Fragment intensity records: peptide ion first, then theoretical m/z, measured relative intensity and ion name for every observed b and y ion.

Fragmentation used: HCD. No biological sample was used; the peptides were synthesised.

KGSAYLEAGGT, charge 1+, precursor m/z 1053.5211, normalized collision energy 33
186.1237 [11] [b2+]
273.1557 [18] [b3+]
305.1456 [9] [y4+]
344.1928 [38] [b4+]
507.2562 [81] [b5+]
547.2722 [7] [y6+]
620.3402 [100] [b6+]
710.3356 [8] [y7+]
749.3828 [98] [b7+]
820.4199 [81] [b8+]
877.4414 [30] [b9+]
934.4629 [28] [b10+]

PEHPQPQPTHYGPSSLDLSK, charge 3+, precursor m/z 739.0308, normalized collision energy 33
147.1128 [29] [y1+]
227.1026 [9] [b2+]
234.1448 [58] [y2+]
295.1401 [3] [b5++]
347.2289 [41] [y3+]
364.1616 [100] [b3+]
407.6957 [11] [b7++]
423.7320 [3] [y8++]
461.2143 [3] [b4+]
462.2558 [18] [y4+]
506.7460 [2] [b9++]
575.2755 [25] [b10++]
589.2729 [43] [b5+]
602.3038 [22] [y11++]
652.8277 [2] [y12++]
656.8071 [13] [b11++]
662.3719 [6] [y6+]
685.3178 [13] [b12++]
686.3256 [7] [b6+]
701.3541 [35] [y13++]
813.9097 [77] [y15++]
820.8762 [3] [b15++]
846.4567 [36] [y8+]
877.4183 [10] [b16++]
903.4782 [93] [y9+]
926.4654 [61] [y17++]
934.9318 [43] [b17++]
991.4738 [10] [b18++]
994.9949 [6] [y18++]
1012.4847 [27] [b9+]
1034.9897 [3] [b19++]
1066.5415 [54] [y10+]
1149.5436 [8] [b10+]
1203.6005 [13] [y11+]
1401.7009 [20] [y13+]
1626.8123 [9] [y15+]

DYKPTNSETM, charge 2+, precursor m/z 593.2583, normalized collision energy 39
150.0583 [59] [y1+]
251.1060 [100] [y2+]
279.0975 [4] [b2+]
407.1925 [3] [b3+]
504.2453 [2] [b4+]
605.2930 [4] [b5+]
719.3359 [7] [b6+]
779.3240 [2] [y7+]
806.3679 [6] [b7+]
907.4189 [4] [y8+]
935.4105 [4] [b8+]

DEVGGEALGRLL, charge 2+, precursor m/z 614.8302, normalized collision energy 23
132.1019 [7] [y1+]
245.0768 [65] [b2+]
245.1860 [21] [y2+]
344.1452 [24] [b3+]
401.1667 [9] [b4+]
401.2871 [5] [y3+]
458.1881 [5] [b5+]
458.3085 [46] [y4+]
492.7409 [11] [b10++]
549.2829 [16] [b11++]
571.3926 [23] [y5+]
587.2308 [11] [b6+]
642.4297 [31] [y6+]
658.2679 [12] [b7+]
771.3519 [12] [b8+]
828.3734 [2] [b9+]
828.4938 [23] [y8+]
885.5153 [100] [y9+]
984.4745 [29] [b10+]
1097.5586 [12] [b11+]

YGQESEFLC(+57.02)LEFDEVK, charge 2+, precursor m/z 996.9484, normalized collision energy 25
147.1128 [15] [y1+]
221.0921 [2] [b2+]
246.1812 [12] [y2+]
349.1506 [35] [b3+]
375.2238 [12] [y3+]
478.1932 [29] [b4+]
490.2508 [19] [y4+]
565.2253 [9] [b5+]
637.3192 [35] [y5+]
694.2679 [20] [b6+]
766.3618 [41] [y6+]
841.3363 [15] [b7+]
879.4458 [38] [y7+]
886.9060 [11] [y14++]
915.4167 [8] [y15++]
954.4203 [22] [b8+]
1039.4764 [100] [y8+]
1114.4509 [10] [b9+]
1152.5605 [74] [y9+]
1227.5350 [9] [b10+]
1299.6289 [84] [y10+]
1356.5776 [9] [b11+]
1428.6715 [35] [y11+]
1503.6461 [2] [b12+]
1515.7036 [62] [y12+]
1644.7462 [29] [y13+]
1747.7156 [2] [b14+]
1846.7841 [2] [b15+]

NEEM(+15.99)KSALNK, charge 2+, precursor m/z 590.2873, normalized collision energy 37
147.1128 [72] [y1+]
244.0928 [81] [b2+]
261.1557 [100] [y2+]
330.7056 [3] [y6++]
373.1354 [41] [b3+]
374.2398 [26] [y3+]
404.2233 [10] [y7++]
445.2769 [30] [y4+]
468.7446 [4] [y8++]
520.1708 [9] [b4+]
532.3090 [71] [y5+]
660.4039 [38] [y6+]
735.2978 [4] [b6+]
806.3349 [12] [b7+]
807.4393 [20] [y7+]
936.4819 [20] [y8+]
1065.5245 [4] [y9+]

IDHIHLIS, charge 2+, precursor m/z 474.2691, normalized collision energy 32
106.0499 [3] [y1+]
110.0706 [10] [H immonium]
219.1339 [17] [y2+]
229.1183 [5] [b2+]
308.6637 [29] [b5++]
360.2136 [3] [y6++]
365.2057 [35] [b6++]
366.1772 [30] [b3+]
417.7271 [3] [y7++]
421.7478 [4] [b7++]
469.2769 [8] [y4+]
479.2613 [22] [b4+]
582.3610 [2] [y5+]
616.3202 [100] [b5+]
719.4199 [2] [y6+]
729.4042 [43] [b6+]
834.4468 [4] [y7+]

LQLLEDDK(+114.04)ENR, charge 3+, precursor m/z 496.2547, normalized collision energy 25
175.1190 [4] [y1+]
242.1499 [48] [b2+]
289.1619 [11] [y2+]
330.6748 [6] [y4++]
355.2340 [11] [b3+]
388.1883 [6] [y5++]
418.2045 [17] [y3+]
445.7018 [7] [y6++]
468.3181 [3] [b4+]
510.2231 [18] [y7++]
566.7651 [41] [y8++]
597.3607 [1] [b5+]
623.3071 [100] [y9++]
660.3423 [7] [y4+]
687.3364 [16] [y10++]
712.3876 [2] [b6+]
775.3693 [7] [y5+]
890.3962 [19] [y6+]
1019.4388 [27] [y7+]
1132.5229 [5] [y8+]

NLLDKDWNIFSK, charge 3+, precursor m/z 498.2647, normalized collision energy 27
147.1128 [5] [y1+]
228.1343 [16] [b2+]
234.1448 [11] [y2+]
341.2183 [3] [b3+]
381.2133 [20] [y3+]
494.2973 [9] [y4+]
519.2744 [18] [y8++]
576.7878 [44] [y9++]
608.3402 [9] [y5+]
630.3246 [1] [b10++]
633.3299 [100] [y10++]
689.8719 [11] [y11++]
794.4196 [8] [y6+]
885.4465 [3] [b7+]
909.4465 [14] [y7+]
1037.5415 [3] [y8+]
1152.5684 [2] [y9+]

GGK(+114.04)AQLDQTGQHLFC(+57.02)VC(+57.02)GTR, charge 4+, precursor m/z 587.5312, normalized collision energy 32
115.0502 [21] [b2+]
175.1190 [56] [y1+]
214.6162 [4] [b4++]
247.1130 [8] [y4++]
276.1666 [4] [y2+]
278.6455 [10] [b5++]
333.1881 [39] [y3+]
335.1876 [5] [b6++]
357.1881 [51] [b3+]
392.7010 [7] [b7++]
428.2252 [32] [b4+]
493.2188 [100] [y4+]
535.7649 [5] [b10++]
556.2838 [56] [b5+]
575.2682 [38] [y9++]
592.2872 [42] [y5+]
639.2975 [5] [y10++]
667.8082 [42] [y11++]
669.3679 [25] [b6+]
718.3321 [65] [y12++]
745.0249 [5] [y18+++]
752.3178 [56] [y6+]
782.3614 [17] [y13++]
784.3948 [13] [b7+]
798.3999 [10] [b14++]
839.8749 [47] [y14++]
878.4152 [7] [b15++]
896.4169 [13] [y15++]
899.3862 [87] [y7+]
1012.4703 [53] [y8+]
1149.5292 [22] [y9+]